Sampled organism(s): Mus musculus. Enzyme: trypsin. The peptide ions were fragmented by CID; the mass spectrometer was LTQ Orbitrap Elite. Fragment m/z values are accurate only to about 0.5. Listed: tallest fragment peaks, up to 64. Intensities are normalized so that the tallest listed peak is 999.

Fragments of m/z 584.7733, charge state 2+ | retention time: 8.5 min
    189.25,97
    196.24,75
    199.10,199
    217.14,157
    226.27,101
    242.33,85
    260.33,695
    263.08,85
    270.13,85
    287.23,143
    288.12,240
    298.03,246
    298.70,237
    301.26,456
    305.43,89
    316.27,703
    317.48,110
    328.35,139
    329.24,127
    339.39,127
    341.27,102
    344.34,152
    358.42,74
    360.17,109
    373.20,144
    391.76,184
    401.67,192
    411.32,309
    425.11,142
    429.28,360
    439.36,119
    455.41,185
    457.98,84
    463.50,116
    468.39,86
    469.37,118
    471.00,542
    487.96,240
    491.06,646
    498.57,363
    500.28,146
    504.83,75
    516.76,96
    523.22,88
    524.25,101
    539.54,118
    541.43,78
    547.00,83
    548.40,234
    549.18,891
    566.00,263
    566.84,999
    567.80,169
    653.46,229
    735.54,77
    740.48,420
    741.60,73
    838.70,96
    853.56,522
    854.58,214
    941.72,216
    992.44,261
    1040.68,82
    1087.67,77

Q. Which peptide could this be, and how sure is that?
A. DTVISETM(ox)EK (confidence 99%)

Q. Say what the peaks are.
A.
316.27,b3
853.56,y7
740.48,y6
429.28,b4
411.32,b4-H2O
653.46,y5
854.58,y7 13C
217.14,b2
524.25,y4
189.25,a2
741.60,y6 13C

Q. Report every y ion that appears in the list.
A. y4, y5, y6 and y7.